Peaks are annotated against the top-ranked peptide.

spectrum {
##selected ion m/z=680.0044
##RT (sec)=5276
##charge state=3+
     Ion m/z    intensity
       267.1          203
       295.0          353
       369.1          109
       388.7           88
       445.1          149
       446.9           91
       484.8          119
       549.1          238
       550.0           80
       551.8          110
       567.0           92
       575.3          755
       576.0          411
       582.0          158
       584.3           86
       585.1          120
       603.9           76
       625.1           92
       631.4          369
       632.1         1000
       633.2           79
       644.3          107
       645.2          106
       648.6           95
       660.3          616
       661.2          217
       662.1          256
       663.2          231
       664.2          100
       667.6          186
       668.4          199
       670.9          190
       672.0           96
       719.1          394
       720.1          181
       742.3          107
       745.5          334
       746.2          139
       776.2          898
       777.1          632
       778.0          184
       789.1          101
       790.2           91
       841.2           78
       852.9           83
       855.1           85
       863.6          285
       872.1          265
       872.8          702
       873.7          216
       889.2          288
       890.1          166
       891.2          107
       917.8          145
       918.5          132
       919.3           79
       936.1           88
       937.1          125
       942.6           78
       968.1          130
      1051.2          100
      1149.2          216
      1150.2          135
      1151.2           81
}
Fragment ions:
| m/z | ion |
|---|---|
| 549.1 | y5 |
| 662.1 | y6 +L |
| 719.1 | y7 +G |
| 776.2 | y8 +G |
| 388.7 | y8^2 |
| 889.2 | y9 +L |
| 445.1 | y9^2 |
| 551.8 | y11^2 +NV |
| 625.1 | y12^2 +F |
| 742.3 | y14^2 +YA |
| 872.8 | y16^2 +PY |
| 295.0 | b2 +FF |
| 789.1 | b6 |
| 575.3 | b9^2 +FNV |
| 632.1 | b10^2 +L |
| 660.3 | b11^2 +G |
| 745.5 | b13^2 +GL |
| 917.8 | b16^2 +DTE |
| 550.0 | y5 isotope |
| 720.1 | y7 isotope |
| 890.1 | y9 isotope |
Match: FFPYYAFNVLGGLDTEGK 0.99
Theoretical neutral mass: 2036.9884 Da; Precursor mass error: +1.5 ppm; Matched intensity: 51%; Residues the ladder does not order: P3-Y4, Y5-A6, N8-V9, D14-E16, G17-K18

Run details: Protease: trypsin. Fragmented using CID. Fragment m/z values are accurate only to about 0.5.